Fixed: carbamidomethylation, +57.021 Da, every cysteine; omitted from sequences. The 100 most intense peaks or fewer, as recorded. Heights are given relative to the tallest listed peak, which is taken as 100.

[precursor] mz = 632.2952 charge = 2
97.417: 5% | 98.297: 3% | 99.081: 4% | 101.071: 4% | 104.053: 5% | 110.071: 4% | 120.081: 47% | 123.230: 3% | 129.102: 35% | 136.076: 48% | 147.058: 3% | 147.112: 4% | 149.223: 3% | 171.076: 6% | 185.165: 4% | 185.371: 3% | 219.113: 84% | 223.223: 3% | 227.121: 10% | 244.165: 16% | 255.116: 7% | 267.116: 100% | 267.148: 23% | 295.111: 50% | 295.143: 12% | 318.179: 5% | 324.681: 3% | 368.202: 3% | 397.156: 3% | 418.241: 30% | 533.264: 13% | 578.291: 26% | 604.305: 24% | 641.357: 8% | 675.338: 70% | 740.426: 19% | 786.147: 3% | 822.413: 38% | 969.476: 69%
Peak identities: y4 (418.24); y5 +D (533.26); y6 +A (604.31); y7 +A (675.34); y8 +F (822.41); y9 +F (969.48); b2 +YM (295.11); a2 (267.12); FA internal (219.11); FF-CO internal (267.15); FF internal (295.14); immonium M (104.05); immonium F (120.08); immonium Y (136.08)
Top candidate: YMFFAADSVGR
Confidence: 99%
Monoisotopic mass: 1262.5754 Da
Precursor error: +0.4 ppm
Backbone bonds with an ion: 6 of 10
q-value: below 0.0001
Organism: Nitrososphaera viennensis

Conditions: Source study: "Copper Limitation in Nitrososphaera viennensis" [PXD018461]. The sample comes from Nitrososphaera viennensis EN76. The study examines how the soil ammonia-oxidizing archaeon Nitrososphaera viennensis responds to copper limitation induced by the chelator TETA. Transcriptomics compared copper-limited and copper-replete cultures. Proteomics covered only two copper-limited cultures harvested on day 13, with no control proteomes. Protease: trypsin. Measurements were performed with Q Exactive Plus as the instrument. Peaks come from MaxQuant's processed lists, in which most multiply charged fragments are given as 1+.